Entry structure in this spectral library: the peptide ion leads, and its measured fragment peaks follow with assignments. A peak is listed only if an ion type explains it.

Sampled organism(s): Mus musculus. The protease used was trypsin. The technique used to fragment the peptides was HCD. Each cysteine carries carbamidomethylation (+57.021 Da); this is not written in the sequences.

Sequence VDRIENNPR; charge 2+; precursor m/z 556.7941
86.097 150 imm(L/I)
112.087 137 imm(R-NH3)
175.119 688 y1
255.144 481 y2-NH3
272.171 305 y2
354.174 98 b3-NH3
371.205 113 b3
441.234 143 y7-NH3++
449.745 999 y7++
500.258 223 y4
613.332 114 b5
629.301 198 y5
742.383 165 y6
841.418 187 b7
Probability correct: 99%

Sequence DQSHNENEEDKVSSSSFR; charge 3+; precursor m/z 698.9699
175.119 132 y1
244.092 175 b2
244.128 112 internal-DK
468.184 84 b4
496.251 77 y4
583.284 169 y5
588.928 76 y15+++
617.941 103 y16+++
670.315 999 y6
692.968 101 precursor-H2O+++
693.300 178 precursor-NH3+++
704.286 62 b12-H2O++
711.266 102 b6
713.295 91 b12++
769.384 594 y7
814.362 200 y14++
825.308 74 b7
882.885 61 y15++
897.473 72 y8
926.404 189 y16++
954.347 125 b8
1012.490 68 y9
1066.358 60 b9-NH3
1083.399 146 b9
1198.417 224 b10
Probability correct: 99%